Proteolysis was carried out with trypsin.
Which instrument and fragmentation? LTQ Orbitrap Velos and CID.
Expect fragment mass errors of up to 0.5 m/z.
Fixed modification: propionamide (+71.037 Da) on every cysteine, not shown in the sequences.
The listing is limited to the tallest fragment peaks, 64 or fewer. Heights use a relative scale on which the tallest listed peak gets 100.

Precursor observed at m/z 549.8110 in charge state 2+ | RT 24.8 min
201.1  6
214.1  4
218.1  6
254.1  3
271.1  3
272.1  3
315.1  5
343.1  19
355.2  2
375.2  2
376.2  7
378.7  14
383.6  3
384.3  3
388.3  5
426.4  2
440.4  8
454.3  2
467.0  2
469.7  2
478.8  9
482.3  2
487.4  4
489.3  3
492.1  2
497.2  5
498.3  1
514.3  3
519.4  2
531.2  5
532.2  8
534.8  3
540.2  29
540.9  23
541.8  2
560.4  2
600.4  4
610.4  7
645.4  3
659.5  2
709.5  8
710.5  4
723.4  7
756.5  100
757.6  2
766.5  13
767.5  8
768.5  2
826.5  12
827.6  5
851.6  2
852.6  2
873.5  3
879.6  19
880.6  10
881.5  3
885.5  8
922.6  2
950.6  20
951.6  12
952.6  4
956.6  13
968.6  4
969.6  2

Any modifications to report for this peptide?
No, none.

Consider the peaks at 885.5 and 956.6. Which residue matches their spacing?
Observed 71.1, residue mass 71.0, matched to alanine (A).

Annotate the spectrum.
- 218.1: y(2) +AK
- 376.2: y(4) +SA
- 489.3: y(5) +L
- 756.5: y(8) +PVA
- 378.7: y(8)^2
- 885.5: y(9) +E
- 956.6: y(10) +A
- 478.8: y(10)^2
- 514.3: y(11)^2 +A
- 214.1: b(3) +AAA
- 343.1: b(4) +E
- 610.4: b(7) +PVA
- 723.4: b(8) +L
- 201.1: y(2)-NH3
- 271.1: y(3)-H2O
- 315.1: a(4)
- 540.9: precursor-H2O^2
- 757.6: y(8) isotope

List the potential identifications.
AAAEPVALSAAK
Probability: 99%

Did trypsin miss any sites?
None present.

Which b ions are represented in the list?
b3, b4, b7 and b8.

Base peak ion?
m/z 756.5 is assigned as y(8), that is, the last 8 residues (PVALSAAK), charge 1+.